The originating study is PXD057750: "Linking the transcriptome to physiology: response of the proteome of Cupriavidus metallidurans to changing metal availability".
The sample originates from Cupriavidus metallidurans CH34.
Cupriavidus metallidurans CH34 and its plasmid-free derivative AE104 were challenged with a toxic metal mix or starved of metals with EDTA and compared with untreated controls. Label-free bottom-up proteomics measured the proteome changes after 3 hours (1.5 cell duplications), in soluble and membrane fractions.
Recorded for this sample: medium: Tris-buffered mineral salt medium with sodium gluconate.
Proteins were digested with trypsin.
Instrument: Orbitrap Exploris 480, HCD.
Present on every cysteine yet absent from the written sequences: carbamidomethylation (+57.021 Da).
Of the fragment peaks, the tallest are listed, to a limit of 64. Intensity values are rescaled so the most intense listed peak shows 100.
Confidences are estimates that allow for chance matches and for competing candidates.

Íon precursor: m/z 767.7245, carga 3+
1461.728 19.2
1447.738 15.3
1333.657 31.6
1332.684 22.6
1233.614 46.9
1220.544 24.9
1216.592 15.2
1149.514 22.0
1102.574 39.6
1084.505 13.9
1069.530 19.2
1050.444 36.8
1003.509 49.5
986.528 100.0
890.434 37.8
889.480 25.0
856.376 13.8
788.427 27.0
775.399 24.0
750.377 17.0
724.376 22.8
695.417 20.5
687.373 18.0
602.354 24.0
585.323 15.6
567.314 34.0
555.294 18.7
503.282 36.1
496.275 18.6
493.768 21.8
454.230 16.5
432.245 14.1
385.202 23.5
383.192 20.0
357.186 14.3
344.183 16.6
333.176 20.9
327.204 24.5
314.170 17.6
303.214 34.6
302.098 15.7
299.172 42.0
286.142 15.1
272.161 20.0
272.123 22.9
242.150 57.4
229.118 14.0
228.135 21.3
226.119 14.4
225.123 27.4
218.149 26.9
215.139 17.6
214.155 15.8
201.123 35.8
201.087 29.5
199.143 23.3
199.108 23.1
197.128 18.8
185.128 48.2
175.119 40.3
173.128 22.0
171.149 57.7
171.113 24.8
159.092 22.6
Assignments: 171.149 = a2; 175.119 = y1; 199.143 = b2; 286.142 = LGD internal; 299.172 = QLG internal; 302.098 = GDE internal; 303.214 = y2; 327.204 = b3; 775.399 = y6; 1003.509 = y8; 1102.574 = y9; 1216.592 = y10-NH3; 1233.614 = y10; 1332.684 = y11; 1461.728 = y12
Peptide: VVQLGDEVEVMVLDIDEDKR
How sure: 0.99
Other possibilities: none
Modifications: none | Formula: C98H165N25O36S | Intensity explained: 28% | Backbone bonds with an ion: 10 of 19 | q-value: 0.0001 | Protein match: 30S ribosomal protein S1 (rpsA, Q1LQG8) | Protein positions: 326-345 | Protein's organism: Cupriavidus metallidurans | Precursor neutral mass: 2300.152 Da
Likely co-fragmented peptide: IAEALSLAEQSGFPTWVAVDAK/3 at m/z 768.40, with 185.128 = b2; 218.149 = y2; 314.170 = b3; 333.176 = y3; 432.245 = y4; 503.282 = y5; 585.323 = b6; 602.354 = y6; 788.427 = y7; 889.480 = y8; 986.528 = y9